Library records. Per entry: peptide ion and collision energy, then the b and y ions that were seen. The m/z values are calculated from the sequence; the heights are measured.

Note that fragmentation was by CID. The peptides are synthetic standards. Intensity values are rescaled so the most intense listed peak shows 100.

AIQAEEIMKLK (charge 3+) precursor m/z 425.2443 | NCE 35
147.113 1 y1
185.128 8 b2
260.170 1 y4^2
260.197 1 y2
313.187 3 b3
381.233 1 y6^2
384.224 1 b4
388.292 1 y3
445.754 1 y7^2
481.273 15 y8^2
507.768 1 b9^2
513.267 2 b5
519.332 1 y4
545.302 100 y9^2
564.310 1 b10^2
601.844 3 y10^2
632.416 1 y5
642.309 1 b6
755.393 1 b7
761.459 1 y6
886.434 1 b8
890.502 1 y7
961.539 1 y8
1014.529 1 b9

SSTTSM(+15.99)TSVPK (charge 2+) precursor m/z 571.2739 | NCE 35
175.071 7 b2
244.166 100 y2
266.160 2 y5^2
276.119 5 b3
343.234 11 y3
377.167 8 b4
383.194 2 y7^2
430.266 8 y4
464.199 8 b5
484.242 52 y9^2
527.758 12 y10^2
531.314 18 y5
611.234 2 b6
678.349 11 y6
712.282 5 b7
765.381 23 y7
799.314 10 b8
866.429 22 y8
898.382 84 b9
967.477 15 y9
995.435 9 b10

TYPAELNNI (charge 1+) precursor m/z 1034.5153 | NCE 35
360.188 1 y3
362.171 1 b3
433.208 1 b4
473.272 2 y4
562.251 2 b5
602.314 2 y5
673.352 1 y6
675.335 6 b6
770.404 100 y7
789.378 5 b7
903.421 6 b8
933.468 1 y8

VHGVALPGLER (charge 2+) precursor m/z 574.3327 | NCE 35
175.119 1 y1
237.135 36 b2
286.164 1 y5^2
294.156 13 b3
304.162 1 y2
337.703 1 b7^2
366.214 1 b8^2
393.224 17 b4
417.246 1 y3
464.262 10 b5
474.267 2 y4
487.277 1 b10^2
524.799 36 y10^2
571.320 4 y5
577.346 1 b6
674.398 2 b7
684.404 12 y6
731.420 1 b8
755.441 42 y7
844.504 1 b9
854.509 8 y8
911.531 100 y9
973.547 2 b10
1048.590 1 y10

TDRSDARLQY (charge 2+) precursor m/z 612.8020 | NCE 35
182.081 5 y1
217.082 2 b2
288.125 1 b5^2
310.140 4 y2
373.183 1 b3
383.198 1 y6^2
401.694 5 b7^2
423.224 3 y3
426.714 2 y7^2
458.236 2 b8^2
460.215 2 b4
504.765 21 y8^2
522.265 100 b9^2
562.278 6 y9^2
575.242 18 b5
579.325 5 y4
646.279 4 b6
650.362 12 y5
765.389 2 y6
802.380 4 b7
852.421 2 y7
915.464 5 b8
1008.522 3 y8
1043.523 6 b9

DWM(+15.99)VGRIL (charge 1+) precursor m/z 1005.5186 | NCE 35
302.114 1 b2
401.287 1 y3
449.149 1 b3
458.309 1 y4
548.217 1 b4
557.377 2 y5
605.239 1 b5
704.412 1 y6
761.340 7 b6
874.424 11 b7
890.492 100 y7

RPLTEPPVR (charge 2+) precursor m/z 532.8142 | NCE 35
175.119 8 y1
234.650 1 y4^2
254.161 2 b2
274.187 1 y2
299.171 1 y5^2
347.698 2 b6^2
367.245 1 b3
371.240 1 y3
396.224 2 b7^2
406.237 1 y7^2
445.758 2 b8^2
454.764 3 y8^2
468.293 100 y4
597.336 70 y5
694.388 4 b6
698.383 4 y6
791.441 1 b7
811.467 3 y7
890.509 14 b8
908.520 24 y8

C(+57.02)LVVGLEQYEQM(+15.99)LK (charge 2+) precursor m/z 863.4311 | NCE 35
260.197 1 y2
274.122 7 b2
373.190 46 b3
407.232 9 y3
472.259 18 b4
529.280 5 b5
535.291 13 y4
542.753 1 y8^2
599.295 1 y9^2
627.805 2 y10^2
642.364 18 b6
664.333 21 y5
677.340 10 y11^2
726.874 18 y12^2
771.407 17 b7
827.397 27 y6
899.466 11 b8
955.455 26 y7
1062.529 16 b9
1084.498 45 y8
1191.571 18 b10
1197.582 17 y9
1254.604 100 y10
1319.630 9 b11
1353.672 46 y11
1452.740 10 y12
1466.665 6 b12
1579.750 14 b13

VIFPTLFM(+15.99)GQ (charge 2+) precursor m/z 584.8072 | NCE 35
204.098 5 y2
213.160 12 b2
351.133 18 y3
360.228 35 b3
457.281 2 b4
498.202 100 y4
558.329 23 b5
611.286 27 y5
671.413 93 b6
712.333 3 y6
809.386 81 y7
818.481 21 b7
956.455 8 y8
965.516 14 b8
1022.538 4 b9
1069.539 1 y9

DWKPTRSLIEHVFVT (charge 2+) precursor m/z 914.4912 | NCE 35
302.114 1 b2
366.202 2 y3
430.208 1 b3
436.225 1 b7^2
465.271 1 y4
479.274 1 y8^2
522.790 1 y9^2
527.261 1 b4
549.309 1 b9^2
600.840 1 y10^2
602.330 3 y5
628.309 1 b5
651.364 1 y11^2
682.359 8 b11^2
699.891 1 y12^2
731.894 52 b12^2
763.938 2 y13^2
784.410 2 b6
805.428 52 b13^2
844.456 1 y7
854.962 100 b14^2
856.978 32 y14^2
871.442 1 b7
957.540 1 y8
984.526 2 b8
1044.572 1 y9
1097.610 7 b9
1200.674 1 y10
1226.653 7 b10
1301.721 1 y11
1363.712 2 b11
1398.774 6 y12
1462.780 1 b12
1526.869 1 y13
1609.849 1 b13